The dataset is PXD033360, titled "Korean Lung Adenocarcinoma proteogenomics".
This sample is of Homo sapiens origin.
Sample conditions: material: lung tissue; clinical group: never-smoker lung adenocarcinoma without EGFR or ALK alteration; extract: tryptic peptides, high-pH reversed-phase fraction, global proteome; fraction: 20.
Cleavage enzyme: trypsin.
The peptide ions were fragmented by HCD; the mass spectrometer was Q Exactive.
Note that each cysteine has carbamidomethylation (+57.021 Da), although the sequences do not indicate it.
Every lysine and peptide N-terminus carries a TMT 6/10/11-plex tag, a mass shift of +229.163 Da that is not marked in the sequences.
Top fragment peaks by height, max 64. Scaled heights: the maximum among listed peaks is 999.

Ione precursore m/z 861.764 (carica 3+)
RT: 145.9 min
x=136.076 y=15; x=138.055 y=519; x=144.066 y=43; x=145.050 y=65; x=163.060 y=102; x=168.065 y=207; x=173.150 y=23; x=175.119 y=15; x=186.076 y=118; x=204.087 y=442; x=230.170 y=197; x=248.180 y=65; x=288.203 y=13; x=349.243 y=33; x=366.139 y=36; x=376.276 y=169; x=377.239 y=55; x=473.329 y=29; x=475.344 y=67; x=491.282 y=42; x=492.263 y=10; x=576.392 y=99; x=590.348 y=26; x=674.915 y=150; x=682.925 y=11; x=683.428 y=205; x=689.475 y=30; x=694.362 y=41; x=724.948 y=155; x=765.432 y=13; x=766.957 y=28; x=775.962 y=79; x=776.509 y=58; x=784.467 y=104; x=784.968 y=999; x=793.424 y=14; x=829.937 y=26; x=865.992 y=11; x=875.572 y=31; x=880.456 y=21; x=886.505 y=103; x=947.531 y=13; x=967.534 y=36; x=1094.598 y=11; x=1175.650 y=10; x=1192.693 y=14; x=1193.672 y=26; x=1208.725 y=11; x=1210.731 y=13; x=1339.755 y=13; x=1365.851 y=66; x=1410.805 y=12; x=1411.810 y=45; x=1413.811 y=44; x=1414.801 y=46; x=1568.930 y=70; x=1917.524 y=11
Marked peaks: ox HexNAc fragment (138.055), ox HexNAc fragment (144.066), ox HexNAc-2H2O (168.065), ox HexNAc-H2O (186.076), ox HexNAc (204.087), cleaved tag (230.170), a1 (349.243), ox HexHexNAc (366.139), y1 (376.276), b1 (377.239), y2 (475.344), b2 (491.282), y3 (576.392), b3 (590.348), Y0^2 (683.428), y4 (689.475), y5 (776.509), Y1^2 (784.968), y6 (875.572), Y2^2 (886.505), Y3^2 (967.534), Y0 (1365.851), Y1 (1568.930)
Peptide: FN(HexNAc2Hex5)VSLTVK with an M+1 precursor 90%
Mods: an N-glycan of composition HexNAc2Hex5 on N2
Elemental formula: C104[13C]8H186N14[15N]2O51
Calculated mass: 2581.2662 Da
Backbone bonds with an ion: 7 of 7
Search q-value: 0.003
From protein: Integrin alpha-1 (ITGA1, P56199)
Taxon: Homo sapiens
Precursor neutral mass: 2582.270 Da (M+1 peak)
Residues whose order the peaks leave open: none